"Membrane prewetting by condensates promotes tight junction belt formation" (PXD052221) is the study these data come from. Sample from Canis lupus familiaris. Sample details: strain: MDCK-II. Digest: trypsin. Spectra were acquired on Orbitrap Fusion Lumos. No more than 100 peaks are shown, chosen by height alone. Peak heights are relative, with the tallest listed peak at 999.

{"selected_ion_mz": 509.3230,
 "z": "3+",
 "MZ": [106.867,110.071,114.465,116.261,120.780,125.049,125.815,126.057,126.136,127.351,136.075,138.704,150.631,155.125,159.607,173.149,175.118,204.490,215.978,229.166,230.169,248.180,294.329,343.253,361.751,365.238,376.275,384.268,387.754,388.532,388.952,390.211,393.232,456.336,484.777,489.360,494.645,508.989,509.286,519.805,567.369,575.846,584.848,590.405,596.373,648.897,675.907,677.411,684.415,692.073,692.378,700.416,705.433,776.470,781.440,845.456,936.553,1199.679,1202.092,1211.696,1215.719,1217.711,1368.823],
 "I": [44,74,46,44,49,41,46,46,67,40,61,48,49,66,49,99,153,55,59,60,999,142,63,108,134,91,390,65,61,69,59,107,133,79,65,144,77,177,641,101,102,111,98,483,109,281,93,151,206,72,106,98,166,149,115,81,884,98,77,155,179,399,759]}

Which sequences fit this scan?
[TMT6plex]-YK[TMT6plex]ADTLK[TMT6plex]
Est. probability: 0.99

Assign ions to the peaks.
376.275 y1, 489.360 y2, 590.405 y3, 705.433 y4, 776.470 y5, 567.369 y6²⁺, 393.232 b1, 936.553 b4, 575.846 b6²⁺, 365.238 a1, 136.075 Imm-Y, 230.169 whole tag, 126.136 tag reporter